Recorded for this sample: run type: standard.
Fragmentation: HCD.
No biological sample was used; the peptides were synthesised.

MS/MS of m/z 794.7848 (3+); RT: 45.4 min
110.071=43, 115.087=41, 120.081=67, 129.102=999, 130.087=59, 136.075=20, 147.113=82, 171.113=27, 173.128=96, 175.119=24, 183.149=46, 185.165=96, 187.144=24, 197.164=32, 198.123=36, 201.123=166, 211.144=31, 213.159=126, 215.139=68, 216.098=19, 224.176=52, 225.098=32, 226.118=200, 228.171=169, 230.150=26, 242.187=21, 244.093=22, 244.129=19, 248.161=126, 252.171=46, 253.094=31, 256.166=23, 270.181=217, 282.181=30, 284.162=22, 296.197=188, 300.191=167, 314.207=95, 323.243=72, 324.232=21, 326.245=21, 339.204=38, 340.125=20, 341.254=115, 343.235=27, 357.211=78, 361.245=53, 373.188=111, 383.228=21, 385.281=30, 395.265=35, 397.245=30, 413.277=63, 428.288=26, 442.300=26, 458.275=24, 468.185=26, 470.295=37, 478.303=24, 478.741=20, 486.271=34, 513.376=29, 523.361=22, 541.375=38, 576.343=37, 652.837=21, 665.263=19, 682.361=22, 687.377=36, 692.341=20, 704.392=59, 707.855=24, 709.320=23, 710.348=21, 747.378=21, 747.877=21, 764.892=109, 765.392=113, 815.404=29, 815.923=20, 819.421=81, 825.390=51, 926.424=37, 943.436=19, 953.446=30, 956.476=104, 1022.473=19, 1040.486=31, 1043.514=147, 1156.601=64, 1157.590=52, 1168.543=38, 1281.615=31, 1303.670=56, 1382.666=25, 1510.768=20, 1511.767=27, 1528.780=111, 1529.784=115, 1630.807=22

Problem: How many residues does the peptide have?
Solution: Residues: 21.

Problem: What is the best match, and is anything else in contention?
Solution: VKLSIVLTPQFLSHDQSQLTK [0.99]

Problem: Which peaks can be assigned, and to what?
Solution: 147.113: y1 | 248.161: y2 | 361.245: y3 | 576.343: y5 | 704.392: y6 | 819.421: y7 | 956.476: y8 | 478.741: y8^2+ | 1043.514: y9 | 1156.601: y10 | 1303.670: y11 | 1528.780: y13 | 764.892: y13^2+ | 815.404: y14^2+ | 228.171: b2 | 341.254: b3 | 428.288: b4 | 541.375: b5 | 129.102: y1-H2O | 130.087: y1-NH3 | 230.150: y2-H2O | 343.235: y3-H2O | 687.377: y6-NH3 | 707.855: y12-NH3^2+ | 1510.768: y13-H2O | 1511.767: y13-NH3 | 211.144: b2-NH3 | 323.243: b3-H2O | 324.232: b3-NH3 | 523.361: b5-H2O | 513.376: a5 | 282.181: int(SIV-H2O) | 296.197: int(LSI-H2O) | 300.191: int(SIV) | 314.207: int(LSI) | 326.245: int(IVL) | 340.125: int(SHD) | 373.188: int(PQF) | 413.277: int(LSIV) | 442.300: int(KLSI) | 468.185: int(SHDQ) | 486.271: int(PQFL) | 110.071: imm H | 120.081: imm F | 765.392: y13^2+ isotope | 1529.784: y13 isotope

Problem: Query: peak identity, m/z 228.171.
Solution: m/z 228.171 is assigned as b2, that is, the first 2 residues (VK), charge 1+.

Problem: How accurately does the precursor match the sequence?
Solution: Theoretical m/z 794.7846; mass error +0.3 ppm.

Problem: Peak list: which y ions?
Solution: y1, y2, y3, y5, y6, y7, y8, y9, y10, y11, y13 and y14.